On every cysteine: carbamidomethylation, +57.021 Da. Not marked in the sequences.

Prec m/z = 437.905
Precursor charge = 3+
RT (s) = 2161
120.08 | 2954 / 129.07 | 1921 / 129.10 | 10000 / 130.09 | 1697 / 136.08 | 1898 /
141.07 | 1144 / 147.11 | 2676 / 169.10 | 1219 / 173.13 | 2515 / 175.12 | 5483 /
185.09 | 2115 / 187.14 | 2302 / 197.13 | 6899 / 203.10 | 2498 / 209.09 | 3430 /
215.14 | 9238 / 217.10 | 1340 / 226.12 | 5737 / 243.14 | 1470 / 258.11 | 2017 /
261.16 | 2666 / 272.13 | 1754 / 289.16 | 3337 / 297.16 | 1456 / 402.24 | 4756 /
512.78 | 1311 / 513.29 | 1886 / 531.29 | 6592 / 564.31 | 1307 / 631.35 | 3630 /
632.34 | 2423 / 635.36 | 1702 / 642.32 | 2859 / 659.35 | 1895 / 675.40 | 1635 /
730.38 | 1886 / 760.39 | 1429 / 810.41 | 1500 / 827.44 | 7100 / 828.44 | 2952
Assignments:
  169.10 PA internal
  175.12 y1
  215.14 a2
  243.14 b2
  258.11 QE internal
  272.13 y2-NH3
  289.16 y2
  297.16 PAQ internal
  402.24 y3
  531.29 y4
  564.31 b5-H2O
  635.36 b6-H2O
  642.32 y5-NH3
  659.35 y5
  730.38 y6
  810.41 y7-NH3
  827.44 y7
First choice: ELNKPAQEINR
Match confidence: 99%
Modified residues: none | Molecular formula: C55H94N18O19 | Calculated mass: 1310.6943 Da | Intensity explained: 45% | Bond coverage: 8 of 10 | Protein: Matrix Gla protein (Mgp, P08494) | Residues: 60-70 | Precursor neutral mass: 1310.693 Da | Stretches of unproven order: E1-L2, N3-K4

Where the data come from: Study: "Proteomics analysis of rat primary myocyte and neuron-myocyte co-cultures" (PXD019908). Species of origin: Rattus norvegicus. The sample: material: neonatal cardiomyocyte and sympathetic neuron co-culture cells; treatment: co-culture with sympathetic stellate neurons. Proteins were proteolysed with trypsin. Instrument of acquisition: Q Exactive.